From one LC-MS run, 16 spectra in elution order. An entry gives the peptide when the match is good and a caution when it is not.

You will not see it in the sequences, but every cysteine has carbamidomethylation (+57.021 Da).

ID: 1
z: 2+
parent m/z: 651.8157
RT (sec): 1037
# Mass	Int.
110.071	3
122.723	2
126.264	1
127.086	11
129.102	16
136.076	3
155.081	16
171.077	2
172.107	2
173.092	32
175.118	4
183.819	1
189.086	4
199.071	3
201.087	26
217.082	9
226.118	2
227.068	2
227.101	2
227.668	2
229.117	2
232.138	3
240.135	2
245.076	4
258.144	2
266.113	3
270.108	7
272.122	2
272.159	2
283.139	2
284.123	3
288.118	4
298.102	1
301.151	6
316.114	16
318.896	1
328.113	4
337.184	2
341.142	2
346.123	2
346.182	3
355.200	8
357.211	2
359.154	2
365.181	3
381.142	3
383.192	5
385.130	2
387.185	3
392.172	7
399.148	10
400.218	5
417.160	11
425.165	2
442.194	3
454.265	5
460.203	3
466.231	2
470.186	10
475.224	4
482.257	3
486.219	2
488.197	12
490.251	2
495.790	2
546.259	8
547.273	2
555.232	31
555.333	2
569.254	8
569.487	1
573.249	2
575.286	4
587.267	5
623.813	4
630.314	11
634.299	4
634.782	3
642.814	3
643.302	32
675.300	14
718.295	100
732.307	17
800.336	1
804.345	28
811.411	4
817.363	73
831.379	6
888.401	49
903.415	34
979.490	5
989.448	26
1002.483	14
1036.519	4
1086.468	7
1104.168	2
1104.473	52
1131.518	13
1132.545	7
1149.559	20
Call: (carb)-KEVVEEAENGR (prob. 0.45) / K(carb)EVVEEAENGR (prob. 0.40)
The doubt is over which residue is modified.
Fragment assignments for the first candidate: [(172.107, "b1"), (175.118, "y1"), (232.138, "y2"), (283.139, "b2-H2O"), (284.123, "b2-NH3"), (301.151, "b2"), (346.182, "y3"), (383.192, "b3-NH3"), (400.218, "b3"), (475.224, "y4"), (482.257, "b4-NH3"), (546.259, "y5"), (642.814, "precursor-H2O++"), (643.302, "precursor-NH3++"), (675.300, "y6"), (804.345, "y7"), (903.415, "y8"), (1002.483, "y9"), (1131.518, "y10")]

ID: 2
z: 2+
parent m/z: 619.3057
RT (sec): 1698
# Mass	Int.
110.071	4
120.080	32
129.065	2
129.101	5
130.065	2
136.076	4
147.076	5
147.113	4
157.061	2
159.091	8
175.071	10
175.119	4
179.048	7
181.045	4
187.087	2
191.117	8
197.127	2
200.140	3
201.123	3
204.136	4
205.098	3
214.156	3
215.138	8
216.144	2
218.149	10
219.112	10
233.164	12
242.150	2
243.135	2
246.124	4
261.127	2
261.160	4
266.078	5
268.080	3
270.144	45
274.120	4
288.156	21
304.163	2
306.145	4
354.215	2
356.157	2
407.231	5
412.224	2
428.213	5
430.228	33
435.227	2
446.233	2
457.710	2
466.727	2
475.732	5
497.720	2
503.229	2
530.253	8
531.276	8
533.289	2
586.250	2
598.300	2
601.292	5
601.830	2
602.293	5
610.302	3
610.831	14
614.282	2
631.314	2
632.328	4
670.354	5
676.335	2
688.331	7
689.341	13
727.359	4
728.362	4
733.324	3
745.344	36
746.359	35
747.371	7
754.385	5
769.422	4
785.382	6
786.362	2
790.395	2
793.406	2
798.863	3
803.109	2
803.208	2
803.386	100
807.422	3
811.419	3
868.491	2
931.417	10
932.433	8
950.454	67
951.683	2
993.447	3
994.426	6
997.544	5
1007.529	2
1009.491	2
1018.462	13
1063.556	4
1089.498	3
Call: SSLFGGGTTPDAK (prob. 0.99)
Calculated monoisotopic mass: 1236.5986 Da
Precursor mass error: -1.4 ppm
Intensity explained: 61%
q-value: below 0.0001
Cleavage: one end was not made by the enzyme
Fragment assignments: [(120.080, "imm. F"), (129.101, "y1-H2O"), (147.076, "a2"), (147.113, "y1"), (157.061, "b2-H2O"), (175.071, "b2"), (200.140, "y2-H2O"), (201.123, "y2-NH3"), (205.098, "internal FG"), (218.149, "y2"), (233.164, "internal LF-CO"), (261.160, "internal LF"), (270.144, "b3-H2O"), (288.156, "b3"), (407.231, "a4"), (412.224, "y4-H2O"), (430.228, "y4"), (435.227, "b4"), (466.727, "y10-H2O++"), (475.732, "y10++"), (531.276, "y5"), (610.302, "precursor-H2O++"), (632.328, "y6"), (689.341, "y7"), (728.362, "y8-H2O"), (746.359, "y8"), (785.382, "y9-H2O"), (786.362, "y9-NH3"), (803.386, "y9"), (932.433, "y10-H2O"), (950.454, "y10"), (1063.556, "y11")]

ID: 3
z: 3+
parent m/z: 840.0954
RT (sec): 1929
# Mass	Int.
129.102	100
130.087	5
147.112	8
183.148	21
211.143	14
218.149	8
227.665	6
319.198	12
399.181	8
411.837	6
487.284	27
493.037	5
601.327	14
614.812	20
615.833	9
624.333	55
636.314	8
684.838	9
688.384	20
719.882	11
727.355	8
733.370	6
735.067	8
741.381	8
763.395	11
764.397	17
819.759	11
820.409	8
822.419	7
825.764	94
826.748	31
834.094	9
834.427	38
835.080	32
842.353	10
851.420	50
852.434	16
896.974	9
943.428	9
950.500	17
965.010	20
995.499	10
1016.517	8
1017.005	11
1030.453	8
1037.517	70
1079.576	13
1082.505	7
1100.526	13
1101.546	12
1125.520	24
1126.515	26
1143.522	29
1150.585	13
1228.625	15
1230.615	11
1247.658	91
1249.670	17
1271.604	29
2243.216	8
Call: (carb)-TSETKHDTSLKPISVSYNPATAK (prob. 0.45) / TSETK(carb)HDTSLKPISVSYNPATAK (prob. 0.35) / something else (prob. 0.20)
The doubt is over which residue is modified.
Fragment assignments for the first candidate: [(129.102, "y1-H2O"), (130.087, "y1-NH3"), (147.112, "y1"), (183.148, "internal PI-CO"), (211.143, "internal PI"), (218.149, "y2"), (319.198, "y3"), (487.284, "y5"), (601.327, "y6"), (615.833, "y12-NH3++"), (624.333, "y12++"), (636.314, "b11++"), (684.838, "b12++"), (688.384, "y13++"), (741.381, "b13++"), (764.397, "y7"), (834.094, "precursor-H2O+++"), (834.427, "b15++"), (842.353, "b7"), (851.420, "y8"), (943.428, "b8"), (950.500, "y9"), (965.010, "y18++"), (1016.517, "b18++"), (1030.453, "b9"), (1037.517, "y10"), (1079.576, "y20++"), (1125.520, "b10-H2O"), (1126.515, "b10-NH3"), (1143.522, "b10"), (1230.615, "y12-NH3"), (1247.658, "y12"), (1271.604, "b11")]

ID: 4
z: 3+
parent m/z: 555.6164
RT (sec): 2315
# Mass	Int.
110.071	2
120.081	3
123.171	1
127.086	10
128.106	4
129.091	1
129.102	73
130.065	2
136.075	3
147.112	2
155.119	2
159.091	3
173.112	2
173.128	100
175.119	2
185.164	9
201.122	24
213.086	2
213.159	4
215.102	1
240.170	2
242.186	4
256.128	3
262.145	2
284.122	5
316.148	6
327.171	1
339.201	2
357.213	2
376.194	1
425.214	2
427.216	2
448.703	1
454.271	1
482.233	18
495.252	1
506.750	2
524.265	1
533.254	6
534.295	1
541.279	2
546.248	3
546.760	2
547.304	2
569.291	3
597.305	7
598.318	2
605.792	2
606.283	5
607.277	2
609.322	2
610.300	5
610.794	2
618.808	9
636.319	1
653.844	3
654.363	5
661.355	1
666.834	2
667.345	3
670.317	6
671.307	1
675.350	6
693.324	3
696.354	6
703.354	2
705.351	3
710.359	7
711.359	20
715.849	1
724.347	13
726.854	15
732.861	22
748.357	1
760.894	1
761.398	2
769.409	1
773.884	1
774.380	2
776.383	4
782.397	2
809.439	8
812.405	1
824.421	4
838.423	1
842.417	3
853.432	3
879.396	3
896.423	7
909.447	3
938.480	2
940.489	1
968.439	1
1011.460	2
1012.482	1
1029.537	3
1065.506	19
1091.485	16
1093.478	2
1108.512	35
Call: TVDLKPDWGK(carb)GYSR (prob. 0.90)
Calculated monoisotopic mass: 1663.8318 Da
Precursor mass error: -2.7 ppm
Intensity explained: 50%
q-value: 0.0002
Fragment assignments: [(136.075, "imm. Y"), (159.091, "imm. W"), (173.128, "a2"), (175.119, "y1"), (201.122, "b2"), (213.086, "internal PD"), (215.102, "internal VD"), (242.186, "internal LK"), (316.148, "b3"), (327.171, "y5++"), (357.213, "internal DLK"), (425.214, "y3"), (482.233, "y4"), (506.750, "b9++"), (546.248, "y9-NH3++"), (610.300, "y10-NH3++"), (618.808, "y10++"), (666.834, "y11-NH3++"), (675.350, "y11++"), (693.324, "y6-NH3"), (710.359, "y6"), (724.347, "y12-NH3++"), (732.861, "y12++"), (769.409, "b7"), (773.884, "y13-NH3++"), (774.380, "y13-NH3++ iso1"), (782.397, "y13++"), (879.396, "y7-NH3"), (896.423, "y7"), (1011.460, "y8"), (1091.485, "y9-NH3"), (1108.512, "y9")]

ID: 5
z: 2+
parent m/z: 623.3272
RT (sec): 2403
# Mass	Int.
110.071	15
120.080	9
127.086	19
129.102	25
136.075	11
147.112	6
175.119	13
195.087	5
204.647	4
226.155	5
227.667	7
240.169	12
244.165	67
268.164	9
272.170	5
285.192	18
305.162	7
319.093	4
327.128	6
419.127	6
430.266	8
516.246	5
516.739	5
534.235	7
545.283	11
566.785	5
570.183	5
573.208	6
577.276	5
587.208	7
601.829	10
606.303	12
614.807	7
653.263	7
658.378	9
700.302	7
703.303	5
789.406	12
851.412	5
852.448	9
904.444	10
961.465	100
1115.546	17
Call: IK(carb)GDMDISVPK (prob. 0.85) / something else (prob. 0.15)
Calculated monoisotopic mass: 1244.6435 Da
Precursor mass error: -2.9 ppm
Intensity explained: 55%
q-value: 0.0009
Fragment assignments: [(129.102, "y1-H2O"), (147.112, "y1"), (226.155, "y2-H2O"), (244.165, "y2"), (268.164, "b2-NH3"), (285.192, "b2"), (430.266, "y4"), (566.785, "y10++"), (614.807, "precursor-NH3++"), (658.378, "y6"), (703.303, "b6"), (904.444, "y8"), (961.465, "y9"), (1115.546, "y10-NH3")]

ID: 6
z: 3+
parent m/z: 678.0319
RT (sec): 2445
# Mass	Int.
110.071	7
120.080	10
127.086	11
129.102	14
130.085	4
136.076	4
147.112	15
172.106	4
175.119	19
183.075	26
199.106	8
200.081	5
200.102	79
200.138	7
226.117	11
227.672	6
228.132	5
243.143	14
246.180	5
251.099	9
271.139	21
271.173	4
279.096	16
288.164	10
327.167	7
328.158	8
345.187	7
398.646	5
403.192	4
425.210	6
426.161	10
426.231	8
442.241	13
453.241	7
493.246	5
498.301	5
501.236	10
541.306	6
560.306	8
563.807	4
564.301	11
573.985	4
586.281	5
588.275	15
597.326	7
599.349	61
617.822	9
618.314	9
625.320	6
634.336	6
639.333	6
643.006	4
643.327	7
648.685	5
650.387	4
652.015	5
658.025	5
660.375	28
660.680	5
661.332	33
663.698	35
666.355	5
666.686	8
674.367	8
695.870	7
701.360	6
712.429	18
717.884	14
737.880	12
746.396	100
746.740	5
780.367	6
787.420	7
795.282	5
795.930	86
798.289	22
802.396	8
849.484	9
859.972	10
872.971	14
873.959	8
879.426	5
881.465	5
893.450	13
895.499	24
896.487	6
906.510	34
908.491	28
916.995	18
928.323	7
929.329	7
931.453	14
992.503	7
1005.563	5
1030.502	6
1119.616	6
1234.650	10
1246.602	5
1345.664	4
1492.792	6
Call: AQAK(carb)VGSLDNVGHLPAGGAVK (prob. 0.90)
Calculated monoisotopic mass: 2031.0861 Da
Precursor mass error: -6.0 ppm
Intensity explained: 53%
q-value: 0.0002
Fragment assignments: [(110.071, "imm. H"), (129.102, "y1-H2O"), (130.085, "y1-NH3"), (147.112, "y1"), (172.106, "a2"), (183.075, "b2-NH3"), (200.102, "b2"), (226.117, "internal PAG"), (228.132, "internal GAV"), (243.143, "a3"), (246.180, "y2"), (271.139, "b3"), (271.173, "internal K(carb)V"), (425.210, "b4-NH3"), (442.241, "b4"), (453.241, "internal PAGGAV"), (541.306, "b5"), (599.349, "y7"), (617.822, "y13++"), (674.367, "y14++"), (712.429, "y8"), (717.884, "y15++"), (737.880, "y16-NH3++"), (746.396, "y16++"), (787.420, "y17-NH3++"), (795.930, "y17++"), (849.484, "y9"), (872.971, "y18-NH3++"), (906.510, "y10"), (908.491, "y19-NH3++"), (916.995, "y19++"), (1119.616, "y12"), (1234.650, "y13")]

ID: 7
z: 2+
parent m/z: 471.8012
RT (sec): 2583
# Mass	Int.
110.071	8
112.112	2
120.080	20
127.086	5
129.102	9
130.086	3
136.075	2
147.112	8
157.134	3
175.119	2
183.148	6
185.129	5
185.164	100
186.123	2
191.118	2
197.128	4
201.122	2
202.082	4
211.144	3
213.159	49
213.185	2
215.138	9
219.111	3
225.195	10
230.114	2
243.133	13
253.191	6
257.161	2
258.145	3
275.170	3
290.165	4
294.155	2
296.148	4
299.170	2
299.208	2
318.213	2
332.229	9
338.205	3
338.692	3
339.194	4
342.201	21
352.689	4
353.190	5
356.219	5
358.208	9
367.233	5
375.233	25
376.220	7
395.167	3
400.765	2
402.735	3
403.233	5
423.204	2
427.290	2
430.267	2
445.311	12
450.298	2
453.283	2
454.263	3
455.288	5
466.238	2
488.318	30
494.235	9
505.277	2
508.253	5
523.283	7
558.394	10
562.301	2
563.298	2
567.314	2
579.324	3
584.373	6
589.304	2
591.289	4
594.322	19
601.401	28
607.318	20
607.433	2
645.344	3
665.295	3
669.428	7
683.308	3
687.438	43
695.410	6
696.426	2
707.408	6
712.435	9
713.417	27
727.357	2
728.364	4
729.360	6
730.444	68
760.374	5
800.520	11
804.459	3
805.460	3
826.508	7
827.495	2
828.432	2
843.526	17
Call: VLEILGK(carb)K (prob. 0.90)
Calculated monoisotopic mass: 941.5910 Da
Precursor mass error: -3.3 ppm
Intensity explained: 54%
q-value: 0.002
Fragment assignments: [(129.102, "y1-H2O"), (130.086, "y1-NH3"), (147.112, "y1"), (185.164, "a2"), (213.159, "b2"), (215.138, "internal LE-CO"), (243.133, "internal LE"), (318.213, "y2"), (338.205, "internal LEI-H2O"), (342.201, "b3"), (356.219, "internal LEI"), (358.208, "y3-NH3"), (375.233, "y3"), (427.290, "a4"), (455.288, "b4"), (488.318, "y4"), (584.373, "y5-NH3"), (601.401, "y5"), (712.435, "y6-H2O"), (713.417, "y6-NH3"), (730.444, "y6"), (826.508, "y7-NH3"), (843.526, "y7")]

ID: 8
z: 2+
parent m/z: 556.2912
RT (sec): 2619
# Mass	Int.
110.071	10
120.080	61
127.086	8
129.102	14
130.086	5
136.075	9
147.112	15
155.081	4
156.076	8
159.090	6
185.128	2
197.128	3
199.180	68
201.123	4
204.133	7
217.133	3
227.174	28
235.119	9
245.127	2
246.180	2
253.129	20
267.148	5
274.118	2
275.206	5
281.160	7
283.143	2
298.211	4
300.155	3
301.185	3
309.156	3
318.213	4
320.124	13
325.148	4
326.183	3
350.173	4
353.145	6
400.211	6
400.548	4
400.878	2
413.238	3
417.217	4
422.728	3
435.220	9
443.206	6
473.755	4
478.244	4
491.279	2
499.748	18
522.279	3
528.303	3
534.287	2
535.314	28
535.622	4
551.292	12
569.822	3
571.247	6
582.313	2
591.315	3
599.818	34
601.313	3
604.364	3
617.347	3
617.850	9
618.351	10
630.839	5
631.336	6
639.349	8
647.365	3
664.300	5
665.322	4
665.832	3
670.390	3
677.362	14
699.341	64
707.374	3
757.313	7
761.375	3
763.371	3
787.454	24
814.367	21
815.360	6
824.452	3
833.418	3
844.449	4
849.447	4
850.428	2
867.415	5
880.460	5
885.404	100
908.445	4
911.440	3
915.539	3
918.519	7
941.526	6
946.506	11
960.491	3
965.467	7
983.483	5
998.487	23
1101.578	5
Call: LLADPTGAFGK with a sodium ion in place of a proton (+21.982 Da); the site is not settled (prob. 0.90)
Fragment assignments: [(120.080, "imm. F"), (129.102, "y1-H2O"), (130.086, "y1-NH3"), (147.112, "y1"), (185.128, "internal LA"), (199.180, "a2"), (204.133, "y2"), (227.174, "b2"), (298.211, "b3"), (435.220, "b4"), (443.206, "y9++"), (499.748, "y10++"), (677.362, "y7"), (761.375, "b8"), (814.367, "y8"), (885.404, "y9"), (908.445, "b9"), (965.467, "b10"), (998.487, "y10")]

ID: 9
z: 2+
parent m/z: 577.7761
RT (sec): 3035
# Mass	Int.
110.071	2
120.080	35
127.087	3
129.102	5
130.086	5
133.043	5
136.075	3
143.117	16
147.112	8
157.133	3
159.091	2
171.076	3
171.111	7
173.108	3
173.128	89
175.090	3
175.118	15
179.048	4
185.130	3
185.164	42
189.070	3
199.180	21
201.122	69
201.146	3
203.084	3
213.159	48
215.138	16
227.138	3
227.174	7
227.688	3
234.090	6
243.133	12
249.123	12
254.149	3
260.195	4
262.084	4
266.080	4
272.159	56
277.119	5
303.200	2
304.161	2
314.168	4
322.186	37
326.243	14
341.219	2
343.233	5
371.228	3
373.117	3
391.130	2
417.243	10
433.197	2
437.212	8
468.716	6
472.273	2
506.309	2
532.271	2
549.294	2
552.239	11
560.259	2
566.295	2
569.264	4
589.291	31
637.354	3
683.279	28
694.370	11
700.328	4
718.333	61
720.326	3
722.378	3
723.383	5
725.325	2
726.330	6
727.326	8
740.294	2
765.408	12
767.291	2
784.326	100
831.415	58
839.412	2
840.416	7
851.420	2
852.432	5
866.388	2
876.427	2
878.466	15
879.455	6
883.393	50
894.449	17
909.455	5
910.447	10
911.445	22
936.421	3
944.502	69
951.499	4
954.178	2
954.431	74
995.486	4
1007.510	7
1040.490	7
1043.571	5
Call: SLAVTMDDFR (prob. 0.99)
Calculated monoisotopic mass: 1153.5438 Da
Precursor mass error: -5.3 ppm
Intensity explained: 47%
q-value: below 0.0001
Cleavage: one end was not made by the enzyme
Fragment assignments: [(120.080, "imm. F"), (143.117, "internal AV-CO"), (171.111, "internal AV"), (173.128, "a2"), (175.118, "y1"), (201.122, "b2"), (254.149, "b3-H2O"), (272.159, "b3"), (322.186, "y2"), (343.233, "a4"), (371.228, "b4"), (433.197, "y7-H2O++"), (437.212, "y3"), (468.716, "y8-H2O++"), (472.273, "b5"), (552.239, "y4"), (569.264, "precursor-NH3++"), (683.279, "y5"), (700.328, "b7-H2O"), (784.326, "y6"), (883.393, "y7"), (936.421, "y8-H2O"), (954.431, "y8")]

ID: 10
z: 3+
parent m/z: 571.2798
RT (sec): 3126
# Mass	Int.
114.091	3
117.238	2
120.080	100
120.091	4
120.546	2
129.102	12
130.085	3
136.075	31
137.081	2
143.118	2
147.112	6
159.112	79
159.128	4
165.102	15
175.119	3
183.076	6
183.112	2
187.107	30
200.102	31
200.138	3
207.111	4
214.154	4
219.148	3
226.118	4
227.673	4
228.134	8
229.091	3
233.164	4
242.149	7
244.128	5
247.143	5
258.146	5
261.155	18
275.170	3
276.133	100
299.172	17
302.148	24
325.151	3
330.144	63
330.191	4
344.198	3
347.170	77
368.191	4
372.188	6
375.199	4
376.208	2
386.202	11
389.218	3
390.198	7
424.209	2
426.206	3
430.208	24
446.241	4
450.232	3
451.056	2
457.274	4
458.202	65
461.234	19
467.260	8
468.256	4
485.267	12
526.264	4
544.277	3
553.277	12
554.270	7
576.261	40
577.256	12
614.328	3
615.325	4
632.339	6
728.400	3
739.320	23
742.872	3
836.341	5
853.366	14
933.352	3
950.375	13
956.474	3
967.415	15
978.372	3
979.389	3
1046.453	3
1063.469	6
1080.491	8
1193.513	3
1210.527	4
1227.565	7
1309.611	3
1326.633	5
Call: SVAQVFLNNYDAENK (prob. 0.99)
Calculated monoisotopic mass: 1710.8213 Da
Precursor mass error: -2.2 ppm
Intensity explained: 53%
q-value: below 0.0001
Cleavage: one end was not made by the enzyme
Fragment assignments: [(120.080, "imm. F"), (129.102, "y1-H2O"), (130.085, "y1-NH3"), (136.075, "imm. Y"), (147.112, "y1"), (159.112, "a2"), (187.107, "b2"), (200.102, "internal AQ"), (200.138, "internal QV-CO"), (219.148, "internal VF-CO"), (228.134, "internal QV"), (229.091, "internal NN"), (244.128, "y2-NH3"), (247.143, "internal VF"), (258.146, "b3"), (261.155, "y2"), (299.172, "internal VAQ"), (368.191, "b4-H2O"), (372.188, "y3-H2O"), (375.199, "internal QVF"), (386.202, "b4"), (390.198, "y3"), (446.241, "internal AQVF"), (457.274, "a5"), (461.234, "y4"), (467.260, "b5-H2O"), (485.267, "b5"), (576.261, "y5"), (614.328, "b6-H2O"), (632.339, "b6"), (728.400, "b7-NH3"), (739.320, "y6"), (836.341, "y7-NH3"), (853.366, "y7"), (950.375, "y8-NH3"), (956.474, "b9-NH3"), (967.415, "y8"), (1063.469, "y9-NH3"), (1080.491, "y9"), (1210.527, "y10-NH3"), (1227.565, "y10"), (1309.611, "y11-NH3"), (1326.633, "y11")]

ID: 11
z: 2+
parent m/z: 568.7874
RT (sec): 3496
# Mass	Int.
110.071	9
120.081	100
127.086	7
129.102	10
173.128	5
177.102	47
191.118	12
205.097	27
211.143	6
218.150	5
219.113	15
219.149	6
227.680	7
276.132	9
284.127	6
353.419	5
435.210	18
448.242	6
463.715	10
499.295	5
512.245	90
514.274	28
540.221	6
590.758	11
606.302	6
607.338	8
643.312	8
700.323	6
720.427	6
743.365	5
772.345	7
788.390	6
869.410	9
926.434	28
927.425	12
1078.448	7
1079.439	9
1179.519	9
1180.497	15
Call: LPGPEEPGGQR (prob. 0.99)
Calculated monoisotopic mass: 1135.5622 Da
Precursor mass error: -1.7 ppm
Intensity explained: 35%
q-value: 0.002
Cleavage: one end was not made by the enzyme
Fragment assignments: [(211.143, "b2"), (435.210, "y8++"), (463.715, "y9++"), (512.245, "y10++"), (514.274, "y5"), (643.312, "y6"), (772.345, "y7"), (869.410, "y8"), (926.434, "y9")]

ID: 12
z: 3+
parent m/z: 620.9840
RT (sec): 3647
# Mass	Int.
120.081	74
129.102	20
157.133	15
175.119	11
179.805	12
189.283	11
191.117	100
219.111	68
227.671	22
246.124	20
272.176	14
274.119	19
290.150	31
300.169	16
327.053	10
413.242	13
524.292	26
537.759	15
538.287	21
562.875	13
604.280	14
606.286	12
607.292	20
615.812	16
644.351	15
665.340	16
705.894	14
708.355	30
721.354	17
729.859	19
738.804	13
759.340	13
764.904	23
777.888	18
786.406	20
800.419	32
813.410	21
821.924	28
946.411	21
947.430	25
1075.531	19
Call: AFALEVIK(carb)STHQCWK (prob. 0.25) / AFALEVIKSTHQCWK(carb) (prob. 0.10) / something else (prob. 0.65)
The doubt is over which residue is modified.
Fragment assignments for the first candidate: [(120.081, "imm. F"), (129.102, "y1-H2O"), (191.117, "a2"), (219.111, "b2"), (290.150, "b3"), (413.242, "internal ALEV"), (607.292, "y9-NH3++"), (615.812, "y9++"), (665.340, "y10++"), (721.354, "y11-NH3++"), (729.859, "y11++"), (777.888, "y12-NH3++"), (786.406, "y12++"), (813.410, "y13-NH3++"), (821.924, "y13++"), (946.411, "y7")]

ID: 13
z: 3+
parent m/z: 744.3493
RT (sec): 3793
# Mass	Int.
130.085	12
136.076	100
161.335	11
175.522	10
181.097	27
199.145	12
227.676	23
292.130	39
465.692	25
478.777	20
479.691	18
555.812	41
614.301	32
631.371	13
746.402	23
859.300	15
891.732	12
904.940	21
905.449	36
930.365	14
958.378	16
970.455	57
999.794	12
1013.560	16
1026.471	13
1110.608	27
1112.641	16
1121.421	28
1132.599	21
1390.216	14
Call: YQMGDQNVYPGPIDNSGLLK, carrying a sodium ion in place of a proton (+21.982 Da) at an undetermined site (prob. 0.40) / something else (prob. 0.60)
Fragment assignments: [(130.085, "y1-NH3"), (136.076, "imm. Y"), (292.130, "b2"), (478.777, "y9++"), (555.812, "y11++"), (631.371, "y6"), (746.402, "y7"), (859.300, "b7"), (904.940, "y17++"), (905.449, "y17++ iso1"), (958.378, "b8"), (970.455, "y18++"), (1013.560, "y10"), (1110.608, "y11"), (1121.421, "b9")]

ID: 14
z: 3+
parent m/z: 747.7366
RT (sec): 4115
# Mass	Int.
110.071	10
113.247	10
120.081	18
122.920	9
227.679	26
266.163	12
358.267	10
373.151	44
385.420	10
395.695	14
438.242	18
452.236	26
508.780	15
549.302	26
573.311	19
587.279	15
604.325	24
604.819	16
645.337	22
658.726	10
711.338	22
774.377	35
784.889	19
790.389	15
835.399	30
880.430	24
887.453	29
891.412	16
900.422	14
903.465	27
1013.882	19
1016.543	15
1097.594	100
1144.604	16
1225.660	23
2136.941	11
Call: HKPSPDQIIQPLLELDQNR (prob. 0.90)
Calculated monoisotopic mass: 2240.1913 Da
Precursor mass error: -1.5 ppm
Intensity explained: 56%
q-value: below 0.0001
Cleavage: one end was not made by the enzyme
Fragment assignments: [(110.071, "imm. H"), (266.163, "b2"), (395.695, "b7++"), (452.236, "b8++"), (508.780, "b9++"), (549.302, "y9++"), (604.325, "y10-H2O++"), (604.819, "y10-NH3++"), (645.337, "y5"), (774.377, "y6"), (790.389, "b7"), (887.453, "y7"), (903.465, "b8"), (1016.543, "b9"), (1097.594, "y9"), (1144.604, "b10"), (1225.660, "y10")]

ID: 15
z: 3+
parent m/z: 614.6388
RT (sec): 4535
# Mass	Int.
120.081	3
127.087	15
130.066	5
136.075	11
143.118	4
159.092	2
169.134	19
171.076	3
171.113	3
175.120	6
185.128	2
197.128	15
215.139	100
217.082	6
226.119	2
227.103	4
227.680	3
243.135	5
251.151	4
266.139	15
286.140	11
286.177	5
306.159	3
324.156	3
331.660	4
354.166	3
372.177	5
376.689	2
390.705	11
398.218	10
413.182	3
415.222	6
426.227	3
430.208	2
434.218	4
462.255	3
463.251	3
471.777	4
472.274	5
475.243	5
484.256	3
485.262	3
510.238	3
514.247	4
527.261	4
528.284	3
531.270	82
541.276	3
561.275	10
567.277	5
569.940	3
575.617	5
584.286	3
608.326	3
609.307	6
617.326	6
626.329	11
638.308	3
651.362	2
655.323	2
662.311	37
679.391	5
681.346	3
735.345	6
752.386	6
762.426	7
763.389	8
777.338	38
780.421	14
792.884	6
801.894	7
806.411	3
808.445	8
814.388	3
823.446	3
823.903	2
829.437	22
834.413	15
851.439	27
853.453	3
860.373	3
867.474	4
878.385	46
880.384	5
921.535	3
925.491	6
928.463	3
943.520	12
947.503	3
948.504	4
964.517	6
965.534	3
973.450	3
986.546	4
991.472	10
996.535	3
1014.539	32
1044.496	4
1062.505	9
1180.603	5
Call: VPPEWK(carb)ALTDMPQMR (prob. 0.90)
Calculated monoisotopic mass: 1840.8964 Da
Precursor mass error: -1.0 ppm
Intensity explained: 57%
Fragment assignments: [(159.092, "imm. W"), (169.134, "a2"), (175.120, "y1"), (185.128, "internal AL"), (197.128, "b2"), (215.139, "internal LT"), (217.082, "internal TD"), (226.119, "internal PQ"), (227.103, "internal PE"), (266.139, "y4++"), (286.177, "internal ALT"), (306.159, "y2"), (324.156, "internal PPE"), (331.660, "y5++"), (390.705, "b6++"), (413.182, "internal PEW"), (426.227, "b7++"), (434.218, "y3"), (510.238, "internal PPEW"), (514.247, "y4-NH3"), (531.270, "y4"), (584.286, "internal PEWK(carb)"), (609.307, "b5"), (655.323, "internal PEWK(carb)A"), (662.311, "y5"), (777.338, "y6"), (814.388, "y13-H2O++"), (823.446, "a7"), (851.439, "b7"), (860.373, "y7-H2O"), (878.385, "y7"), (947.503, "b8-NH3"), (964.517, "b8"), (973.450, "y8-H2O"), (991.472, "y8"), (1044.496, "y9-H2O"), (1062.505, "y9"), (1180.603, "b10")]

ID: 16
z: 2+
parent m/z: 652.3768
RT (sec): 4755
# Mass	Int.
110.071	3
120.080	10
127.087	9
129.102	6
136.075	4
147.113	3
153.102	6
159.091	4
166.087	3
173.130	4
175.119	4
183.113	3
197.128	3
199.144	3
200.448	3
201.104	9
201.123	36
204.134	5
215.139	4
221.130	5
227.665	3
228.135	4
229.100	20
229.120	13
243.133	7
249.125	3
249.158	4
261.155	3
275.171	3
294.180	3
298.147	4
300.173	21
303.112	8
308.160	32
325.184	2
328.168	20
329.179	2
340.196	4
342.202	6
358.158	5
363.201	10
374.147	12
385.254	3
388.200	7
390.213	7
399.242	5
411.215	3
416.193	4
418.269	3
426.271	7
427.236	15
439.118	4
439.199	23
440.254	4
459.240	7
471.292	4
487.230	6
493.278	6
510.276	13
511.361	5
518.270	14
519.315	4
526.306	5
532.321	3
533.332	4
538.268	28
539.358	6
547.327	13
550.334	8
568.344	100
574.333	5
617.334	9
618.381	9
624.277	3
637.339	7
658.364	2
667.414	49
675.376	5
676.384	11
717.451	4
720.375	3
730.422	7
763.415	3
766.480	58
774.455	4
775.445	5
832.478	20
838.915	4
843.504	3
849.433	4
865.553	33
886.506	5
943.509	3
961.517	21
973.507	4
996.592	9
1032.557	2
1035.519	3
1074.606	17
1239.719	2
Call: (pyro)-EVPMVVVPPVGAK (prob. 0.75) / something else (prob. 0.25)
Fragment assignments: [(129.102, "y1-H2O"), (147.113, "y1"), (183.113, "a2"), (197.128, "internal VP"), (199.144, "internal VV"), (201.104, "internal PM-CO"), (201.123, "y2-NH3"), (228.135, "internal VGA"), (229.100, "internal PM"), (275.171, "y3"), (294.180, "internal VPP"), (308.160, "b3"), (328.168, "internal VPM"), (427.236, "internal VPMV"), (439.199, "b4"), (471.292, "y5"), (510.276, "a5"), (526.306, "internal PMVVV"), (538.268, "b5"), (547.327, "y11++"), (568.344, "y6"), (637.339, "b6"), (667.414, "y7"), (766.480, "y8"), (865.553, "y9"), (996.592, "y10")]

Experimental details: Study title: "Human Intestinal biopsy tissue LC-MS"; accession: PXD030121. The sample derives from Homo sapiens. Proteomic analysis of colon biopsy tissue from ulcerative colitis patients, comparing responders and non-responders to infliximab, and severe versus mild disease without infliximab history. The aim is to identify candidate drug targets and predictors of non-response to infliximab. Recorded for this sample: material: colon biopsy tissue; clinical group: severe ulcerative colitis; treatment: none (no infliximab history). Digestion protease: trypsin. Spectra were recorded on Orbitrap Exploris 480 using HCD fragmentation.